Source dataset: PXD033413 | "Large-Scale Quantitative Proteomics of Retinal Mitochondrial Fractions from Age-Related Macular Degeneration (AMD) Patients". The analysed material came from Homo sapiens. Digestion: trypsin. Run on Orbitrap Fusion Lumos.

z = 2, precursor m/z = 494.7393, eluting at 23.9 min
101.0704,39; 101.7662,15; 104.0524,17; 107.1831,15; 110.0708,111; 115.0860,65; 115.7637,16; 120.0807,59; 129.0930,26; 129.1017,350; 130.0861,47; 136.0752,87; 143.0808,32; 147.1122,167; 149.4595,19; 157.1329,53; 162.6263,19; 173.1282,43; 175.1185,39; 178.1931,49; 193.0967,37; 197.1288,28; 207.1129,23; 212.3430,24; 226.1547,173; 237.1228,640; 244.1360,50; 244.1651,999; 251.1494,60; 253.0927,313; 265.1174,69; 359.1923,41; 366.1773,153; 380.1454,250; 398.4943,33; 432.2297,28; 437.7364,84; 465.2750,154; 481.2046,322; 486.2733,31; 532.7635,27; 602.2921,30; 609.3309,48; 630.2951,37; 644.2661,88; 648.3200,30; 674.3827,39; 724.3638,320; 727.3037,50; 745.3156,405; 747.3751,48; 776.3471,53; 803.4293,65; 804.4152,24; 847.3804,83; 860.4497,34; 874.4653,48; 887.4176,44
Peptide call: TYDIHDPK - secure
Modifications: none | Calculated monoisotopic mass: 987.4662 Da | Precursor mass error: -2.1 ppm | Explained intensity: 75% | Backbone bonds with an ion: 6 of 7 | Taxon: Homo sapiens
Fragment annotation:
101.0704,39 = ?; 101.7662,15 = ?; 104.0524,17 = ?; 107.1831,15 = ?; 110.0708,111 = immonium H; 115.0860,65 = ?; 115.7637,16 = ?; 120.0807,59 = ?; 129.0930,26 = ?; 129.1017,350 = y1-H2O; 130.0861,47 = y1-NH3; 136.0752,87 = immonium Y; 143.0808,32 = ?; 147.1122,167 = y1; 149.4595,19 = ?; 157.1329,53 = ?; 162.6263,19 = ?; 173.1282,43 = ?; 175.1185,39 = ?; 178.1931,49 = ?; 193.0967,37 = ?; 197.1288,28 = ?; 207.1129,23 = ?; 212.3430,24 = ?; 226.1547,173 = y2-H2O; 237.1228,640 = a2; 244.1360,50 = ?; 244.1651,999 = y2; 251.1494,60 = int IH; 253.0927,313 = int HD; 265.1174,69 = b2; 359.1923,41 = y3; 366.1773,153 = int DIH; 380.1454,250 = b3; 398.4943,33 = ?; 432.2297,28 = ?; 437.7364,84 = ?; 465.2750,154 = ?; 481.2046,322 = int DIHD; 486.2733,31 = ?; 532.7635,27 = ?; 602.2921,30 = a5; 609.3309,48 = y5; 630.2951,37 = b5; 644.2661,88 = ?; 648.3200,30 = ?; 674.3827,39 = ?; 724.3638,320 = y6; 727.3037,50 = b6-H2O; 745.3156,405 = b6; 747.3751,48 = ?; 776.3471,53 = ?; 803.4293,65 = ?; 804.4152,24 = ?; 847.3804,83 = ?; 860.4497,34 = ?; 874.4653,48 = ?; 887.4176,44 = y7